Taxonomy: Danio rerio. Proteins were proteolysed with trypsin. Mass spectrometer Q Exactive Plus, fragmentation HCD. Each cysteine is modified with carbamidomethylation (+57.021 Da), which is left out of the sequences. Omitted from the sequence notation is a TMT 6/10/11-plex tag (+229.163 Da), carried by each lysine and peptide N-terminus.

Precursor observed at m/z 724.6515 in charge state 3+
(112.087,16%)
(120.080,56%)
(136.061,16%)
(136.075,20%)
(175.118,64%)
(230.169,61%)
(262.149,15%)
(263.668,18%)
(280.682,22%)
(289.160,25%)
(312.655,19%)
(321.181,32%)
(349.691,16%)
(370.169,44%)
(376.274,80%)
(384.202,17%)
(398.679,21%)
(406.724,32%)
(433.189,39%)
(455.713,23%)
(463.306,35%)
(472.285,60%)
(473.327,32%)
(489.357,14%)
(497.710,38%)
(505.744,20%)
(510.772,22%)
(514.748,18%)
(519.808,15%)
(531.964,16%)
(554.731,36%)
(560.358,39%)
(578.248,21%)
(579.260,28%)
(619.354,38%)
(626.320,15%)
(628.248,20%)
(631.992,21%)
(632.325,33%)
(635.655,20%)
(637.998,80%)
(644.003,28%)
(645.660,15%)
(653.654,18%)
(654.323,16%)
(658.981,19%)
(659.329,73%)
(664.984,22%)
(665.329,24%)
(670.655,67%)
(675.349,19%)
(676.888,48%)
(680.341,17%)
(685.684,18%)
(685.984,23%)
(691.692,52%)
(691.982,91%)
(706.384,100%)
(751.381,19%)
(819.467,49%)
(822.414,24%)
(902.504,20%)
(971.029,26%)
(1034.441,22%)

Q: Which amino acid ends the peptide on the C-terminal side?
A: R, that is, arginine.

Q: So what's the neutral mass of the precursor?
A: 2170.933 Da = 3 × (m/z − 1.00728).

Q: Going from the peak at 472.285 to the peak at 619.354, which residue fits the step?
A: The difference is 147.069, which corresponds to phenylalanine (F), residue mass 147.068.

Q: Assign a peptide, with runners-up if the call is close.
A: RGT[Phospho]DGS[Phospho]ENM[Oxidation]LSFPLSR
How sure: 0.99

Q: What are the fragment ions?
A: 175.118 is y1, 262.149 is y2, 472.285 is y4, 619.354 is y5, 706.384 is y6, 819.467 is y7, 312.655 is b3++, 370.169 is b4++, 398.679 is b5++, 902.504 is y8-CH4SO, 263.668 is b3-H3PO4++, 321.181 is b4-H3PO4++, 349.691 is b5-H3PO4++, 433.189 is b6-H3PO4++, 497.710 is b7-H3PO4++, 554.731 is b8-H3PO4++, 628.248 is b9-H3PO4++, 112.087 is Imm-R-NH3, 120.080 is Imm-F, 230.169 is whole tag